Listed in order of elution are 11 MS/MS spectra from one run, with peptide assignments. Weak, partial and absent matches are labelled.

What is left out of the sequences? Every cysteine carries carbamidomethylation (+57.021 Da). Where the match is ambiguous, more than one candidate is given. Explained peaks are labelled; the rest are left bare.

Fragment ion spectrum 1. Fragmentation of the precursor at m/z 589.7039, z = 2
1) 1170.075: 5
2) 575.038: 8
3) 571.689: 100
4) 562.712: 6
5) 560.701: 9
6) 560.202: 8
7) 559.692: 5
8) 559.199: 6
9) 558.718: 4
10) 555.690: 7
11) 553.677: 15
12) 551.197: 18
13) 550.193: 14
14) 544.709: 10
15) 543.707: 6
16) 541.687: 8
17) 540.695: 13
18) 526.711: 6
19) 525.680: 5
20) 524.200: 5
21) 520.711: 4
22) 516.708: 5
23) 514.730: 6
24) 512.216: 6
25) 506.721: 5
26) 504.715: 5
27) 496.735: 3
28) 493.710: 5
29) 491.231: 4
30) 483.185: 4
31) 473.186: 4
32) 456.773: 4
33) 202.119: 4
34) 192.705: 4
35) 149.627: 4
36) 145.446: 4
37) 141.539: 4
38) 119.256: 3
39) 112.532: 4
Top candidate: none found

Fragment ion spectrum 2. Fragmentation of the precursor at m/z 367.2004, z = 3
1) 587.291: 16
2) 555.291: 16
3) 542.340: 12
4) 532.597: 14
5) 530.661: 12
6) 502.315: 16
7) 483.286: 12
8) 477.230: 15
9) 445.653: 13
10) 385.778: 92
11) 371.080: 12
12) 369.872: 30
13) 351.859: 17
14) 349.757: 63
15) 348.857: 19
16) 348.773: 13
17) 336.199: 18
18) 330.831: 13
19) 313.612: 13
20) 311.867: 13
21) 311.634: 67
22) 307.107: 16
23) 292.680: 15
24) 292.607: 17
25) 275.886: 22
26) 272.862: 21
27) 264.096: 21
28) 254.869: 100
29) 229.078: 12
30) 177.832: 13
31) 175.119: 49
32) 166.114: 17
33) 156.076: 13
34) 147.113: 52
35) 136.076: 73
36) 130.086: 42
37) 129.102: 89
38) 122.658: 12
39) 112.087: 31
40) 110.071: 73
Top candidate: no peptide assigned

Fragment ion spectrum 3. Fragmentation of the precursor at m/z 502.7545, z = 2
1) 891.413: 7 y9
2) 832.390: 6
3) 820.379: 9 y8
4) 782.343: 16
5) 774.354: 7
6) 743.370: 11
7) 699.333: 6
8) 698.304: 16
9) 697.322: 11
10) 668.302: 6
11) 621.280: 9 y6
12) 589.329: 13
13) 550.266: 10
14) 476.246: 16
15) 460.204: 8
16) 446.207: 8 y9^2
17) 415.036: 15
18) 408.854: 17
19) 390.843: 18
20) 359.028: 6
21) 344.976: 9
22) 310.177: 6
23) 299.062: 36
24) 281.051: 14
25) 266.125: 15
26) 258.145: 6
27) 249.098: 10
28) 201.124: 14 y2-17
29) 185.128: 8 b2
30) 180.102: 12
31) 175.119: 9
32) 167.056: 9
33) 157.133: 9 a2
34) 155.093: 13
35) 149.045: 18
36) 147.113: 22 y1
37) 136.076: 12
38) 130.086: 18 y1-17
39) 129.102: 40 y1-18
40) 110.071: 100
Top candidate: LAAQSNDSAK
Estimated confidence: 80%
Alternatives: none
Probably mixed in: HQTTEANHLSGGQK/3 at m/z 503.25, with b2 at 266.125, y5 at 476.246, y6 at 589.329, b6 at 668.302, b7 at 782.343

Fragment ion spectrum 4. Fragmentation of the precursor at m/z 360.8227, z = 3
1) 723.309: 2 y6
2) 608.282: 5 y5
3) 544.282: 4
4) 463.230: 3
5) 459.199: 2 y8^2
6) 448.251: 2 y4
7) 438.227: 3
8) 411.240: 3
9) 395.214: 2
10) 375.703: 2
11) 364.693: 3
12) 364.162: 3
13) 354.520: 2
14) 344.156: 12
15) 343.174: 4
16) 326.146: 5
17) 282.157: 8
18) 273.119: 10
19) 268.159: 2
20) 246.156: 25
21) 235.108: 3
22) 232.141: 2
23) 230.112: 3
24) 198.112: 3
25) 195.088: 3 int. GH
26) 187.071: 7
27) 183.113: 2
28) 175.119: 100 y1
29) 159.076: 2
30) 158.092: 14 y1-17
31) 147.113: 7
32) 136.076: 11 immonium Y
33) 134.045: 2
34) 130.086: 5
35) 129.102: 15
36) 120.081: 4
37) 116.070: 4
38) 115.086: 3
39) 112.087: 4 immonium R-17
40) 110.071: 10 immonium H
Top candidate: YGHDCSSVR
Estimated confidence: 90%
Alternatives: none

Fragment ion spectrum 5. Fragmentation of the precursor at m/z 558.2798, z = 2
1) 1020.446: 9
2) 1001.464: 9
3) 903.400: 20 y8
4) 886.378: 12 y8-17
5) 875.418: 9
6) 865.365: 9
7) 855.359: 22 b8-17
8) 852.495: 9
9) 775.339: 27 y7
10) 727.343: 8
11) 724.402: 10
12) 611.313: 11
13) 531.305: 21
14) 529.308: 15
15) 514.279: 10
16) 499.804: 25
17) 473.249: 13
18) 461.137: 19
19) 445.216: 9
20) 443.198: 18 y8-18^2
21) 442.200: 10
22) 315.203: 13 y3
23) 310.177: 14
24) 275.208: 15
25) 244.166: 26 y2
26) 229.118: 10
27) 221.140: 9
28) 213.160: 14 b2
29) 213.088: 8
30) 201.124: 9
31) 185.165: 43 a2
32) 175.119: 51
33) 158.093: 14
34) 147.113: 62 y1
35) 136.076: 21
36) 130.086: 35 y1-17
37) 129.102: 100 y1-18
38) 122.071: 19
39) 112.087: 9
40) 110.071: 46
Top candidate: VLQNCADAPK
Estimated confidence: 90%
Alternatives: none

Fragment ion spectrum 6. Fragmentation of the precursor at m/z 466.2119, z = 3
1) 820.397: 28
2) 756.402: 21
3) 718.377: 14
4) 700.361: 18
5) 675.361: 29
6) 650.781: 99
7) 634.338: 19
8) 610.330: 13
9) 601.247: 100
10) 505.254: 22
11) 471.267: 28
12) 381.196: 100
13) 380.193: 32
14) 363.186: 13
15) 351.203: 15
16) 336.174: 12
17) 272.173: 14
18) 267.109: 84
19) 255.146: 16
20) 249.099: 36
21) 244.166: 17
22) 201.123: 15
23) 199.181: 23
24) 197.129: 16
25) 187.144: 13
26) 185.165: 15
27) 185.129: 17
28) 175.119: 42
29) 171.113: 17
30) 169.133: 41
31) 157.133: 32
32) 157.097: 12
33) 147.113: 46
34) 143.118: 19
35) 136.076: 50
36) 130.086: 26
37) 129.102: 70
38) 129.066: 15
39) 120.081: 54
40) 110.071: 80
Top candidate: no confident match

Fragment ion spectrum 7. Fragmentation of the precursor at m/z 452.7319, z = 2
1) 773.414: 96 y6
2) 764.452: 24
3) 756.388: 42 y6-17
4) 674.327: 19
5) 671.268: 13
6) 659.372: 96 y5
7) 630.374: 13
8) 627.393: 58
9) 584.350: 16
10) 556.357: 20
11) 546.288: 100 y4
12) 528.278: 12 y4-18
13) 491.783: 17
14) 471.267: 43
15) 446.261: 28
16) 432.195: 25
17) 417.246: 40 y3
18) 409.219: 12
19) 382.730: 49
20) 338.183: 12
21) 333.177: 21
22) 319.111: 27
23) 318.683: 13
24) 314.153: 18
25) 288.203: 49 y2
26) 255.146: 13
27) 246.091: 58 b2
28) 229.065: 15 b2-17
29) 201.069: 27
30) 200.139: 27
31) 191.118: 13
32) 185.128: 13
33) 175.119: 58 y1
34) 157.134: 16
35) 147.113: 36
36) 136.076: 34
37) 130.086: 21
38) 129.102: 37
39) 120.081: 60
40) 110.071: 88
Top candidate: MNIEEIR
Estimated confidence: 99%
Alternatives: none

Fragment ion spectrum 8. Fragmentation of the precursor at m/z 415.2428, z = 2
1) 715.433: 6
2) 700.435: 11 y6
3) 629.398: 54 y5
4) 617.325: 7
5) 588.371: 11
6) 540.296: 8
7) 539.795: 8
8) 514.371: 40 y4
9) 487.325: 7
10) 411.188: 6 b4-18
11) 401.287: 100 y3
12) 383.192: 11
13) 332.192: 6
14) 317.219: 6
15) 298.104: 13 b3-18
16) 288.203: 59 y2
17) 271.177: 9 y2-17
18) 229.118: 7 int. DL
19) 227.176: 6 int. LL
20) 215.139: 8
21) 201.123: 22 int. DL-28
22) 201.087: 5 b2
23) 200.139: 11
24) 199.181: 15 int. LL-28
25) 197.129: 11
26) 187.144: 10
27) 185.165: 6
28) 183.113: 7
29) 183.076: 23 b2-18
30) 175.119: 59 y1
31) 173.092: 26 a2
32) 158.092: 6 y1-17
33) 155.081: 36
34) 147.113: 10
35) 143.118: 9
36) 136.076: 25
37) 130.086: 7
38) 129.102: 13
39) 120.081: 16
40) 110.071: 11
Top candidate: EADLLIR
Estimated confidence: 85%
Alternatives: EADLLLR [10%]
These differ only by I and L, which have the same mass.

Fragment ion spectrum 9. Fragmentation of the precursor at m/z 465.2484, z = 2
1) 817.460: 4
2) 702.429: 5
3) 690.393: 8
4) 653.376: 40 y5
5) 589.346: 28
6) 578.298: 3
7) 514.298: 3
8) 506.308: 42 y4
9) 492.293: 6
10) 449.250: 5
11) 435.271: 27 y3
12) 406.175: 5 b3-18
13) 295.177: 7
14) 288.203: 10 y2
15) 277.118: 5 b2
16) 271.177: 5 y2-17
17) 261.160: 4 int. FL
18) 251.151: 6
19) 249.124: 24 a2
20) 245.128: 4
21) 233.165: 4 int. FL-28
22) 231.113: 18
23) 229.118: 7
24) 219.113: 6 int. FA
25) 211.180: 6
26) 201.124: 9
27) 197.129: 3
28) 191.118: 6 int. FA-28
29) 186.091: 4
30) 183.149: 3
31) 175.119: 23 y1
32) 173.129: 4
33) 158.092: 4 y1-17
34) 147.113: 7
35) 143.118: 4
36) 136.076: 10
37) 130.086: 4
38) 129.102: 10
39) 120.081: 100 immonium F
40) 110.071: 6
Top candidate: EFFAFLR
Estimated confidence: 95%
Alternatives: none

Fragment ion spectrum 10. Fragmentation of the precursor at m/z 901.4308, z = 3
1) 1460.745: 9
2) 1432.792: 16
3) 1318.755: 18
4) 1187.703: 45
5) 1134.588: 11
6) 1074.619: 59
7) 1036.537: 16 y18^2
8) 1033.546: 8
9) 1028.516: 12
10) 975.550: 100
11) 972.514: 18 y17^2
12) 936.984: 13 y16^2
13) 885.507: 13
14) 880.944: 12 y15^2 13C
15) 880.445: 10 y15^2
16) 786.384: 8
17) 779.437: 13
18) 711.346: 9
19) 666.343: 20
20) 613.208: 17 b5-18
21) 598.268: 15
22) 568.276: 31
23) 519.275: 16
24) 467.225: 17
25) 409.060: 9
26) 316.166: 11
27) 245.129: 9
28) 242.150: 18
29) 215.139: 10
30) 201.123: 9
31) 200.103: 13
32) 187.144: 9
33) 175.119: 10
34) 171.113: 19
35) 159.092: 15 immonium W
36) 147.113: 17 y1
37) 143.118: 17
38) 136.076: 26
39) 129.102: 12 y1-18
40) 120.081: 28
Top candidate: [Gln->pyro-Glu]-QDMSWQAIQEIRDDLTENSAQIK
Estimated confidence: 60%
Alternatives: none
Probably mixed in: GLAQNMIVPVLFGSVEK/2 at m/z 901.50, with b2 at 171.113, b3 at 242.150, y5 at 519.275, y6 at 666.343, y9 at 975.550, y10 at 1074.619, y11 at 1187.703, y13 at 1432.792

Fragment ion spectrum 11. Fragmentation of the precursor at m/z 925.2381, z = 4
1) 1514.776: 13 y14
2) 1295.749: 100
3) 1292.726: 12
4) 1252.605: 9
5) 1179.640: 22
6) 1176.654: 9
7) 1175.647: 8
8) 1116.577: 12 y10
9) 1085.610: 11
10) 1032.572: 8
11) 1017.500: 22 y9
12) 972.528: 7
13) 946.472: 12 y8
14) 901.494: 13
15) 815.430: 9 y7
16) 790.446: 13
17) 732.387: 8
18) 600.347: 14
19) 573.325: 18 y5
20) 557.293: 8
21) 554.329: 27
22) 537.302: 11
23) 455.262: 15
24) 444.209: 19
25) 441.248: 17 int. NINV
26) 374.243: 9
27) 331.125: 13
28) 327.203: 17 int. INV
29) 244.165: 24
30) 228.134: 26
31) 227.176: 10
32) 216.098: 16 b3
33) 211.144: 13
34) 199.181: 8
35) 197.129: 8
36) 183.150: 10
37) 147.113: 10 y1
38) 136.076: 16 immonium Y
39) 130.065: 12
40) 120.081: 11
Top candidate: GGTANINVIVSDTPIGSPIITYPGMLVAMNQPSLEK
Estimated confidence: 60%
Alternatives: none

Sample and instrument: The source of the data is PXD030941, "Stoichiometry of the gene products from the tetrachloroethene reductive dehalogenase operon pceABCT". The biological source of the sample is Dehalobacter restrictus. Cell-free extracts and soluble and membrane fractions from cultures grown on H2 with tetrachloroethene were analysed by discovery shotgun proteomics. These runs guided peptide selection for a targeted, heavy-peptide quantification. Digested with trypsin. Instrument: Orbitrap Exploris 480, HCD.